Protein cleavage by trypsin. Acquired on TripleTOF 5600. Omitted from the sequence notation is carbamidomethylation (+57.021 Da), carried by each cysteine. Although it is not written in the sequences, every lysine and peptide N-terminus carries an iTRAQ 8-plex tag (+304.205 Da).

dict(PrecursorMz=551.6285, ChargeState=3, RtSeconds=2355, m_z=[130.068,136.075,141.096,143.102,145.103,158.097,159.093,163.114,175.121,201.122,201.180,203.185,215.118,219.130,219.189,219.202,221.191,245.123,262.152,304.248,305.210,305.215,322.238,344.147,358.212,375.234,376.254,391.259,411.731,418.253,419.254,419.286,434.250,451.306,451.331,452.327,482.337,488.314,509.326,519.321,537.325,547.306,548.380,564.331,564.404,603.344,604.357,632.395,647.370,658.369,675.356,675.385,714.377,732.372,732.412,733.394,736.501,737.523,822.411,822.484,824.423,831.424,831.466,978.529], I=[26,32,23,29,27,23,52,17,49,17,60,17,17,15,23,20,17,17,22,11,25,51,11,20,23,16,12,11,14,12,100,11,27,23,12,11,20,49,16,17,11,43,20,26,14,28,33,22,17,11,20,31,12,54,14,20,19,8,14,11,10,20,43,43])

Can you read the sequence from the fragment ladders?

Given a precursor m/z of 551.6285 and a charge of 3+, the neutral mass equals 1651.864 Da.

y series read C-terminus first; origin at water plus a proton (19.018):
y1 175.121: +156.103 = R
y2 262.152: +87.031 = S
y3 375.234: +113.082 = L/I
y4 488.314: +113.080 = L/I
y5 603.344: +115.030 = D
y7 831.466: +228.122 = a gap that fits D + L/I, or E + V (order open)
y8 978.529: +147.063 = F
Taking the last y ion from MH+ leaves 674.34 = a gap that this step does not resolve

b ladder (N-terminus first), start = proton (1.007):
b1 419.254: +418.247 = N with the terminal +304.21
b2 547.306: +128.052 = Q

Between the cleavages of b 547.306 and y 978.529, by the precursor mass: 128.04 = Q

What the steps support is NQQF<gap 228.122>DLLSR; they leave the rest open. Any L could be I.

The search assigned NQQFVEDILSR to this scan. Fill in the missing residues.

VE accounts for the 228.122 gap (calc. 228.111).
Total: 1651.884 Da calculated, 1651.864 Da from the precursor.

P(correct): 99%
Ions assigned: {"419.254": "b1", "305.215": "intact tag", "175.121": "y1", "488.314": "y4", "831.466": "y7", "978.529": "y8", "547.306": "b2", "675.385": "b3", "603.344": "y5", "358.212": "y3-NH3", "262.152": "y2", "344.147": "internal-VED", "245.123": "y2-NH3", "519.321": "a2", "647.370": "a3", "375.234": "y3", "714.377": "y6-H2O", "391.259": "a1"}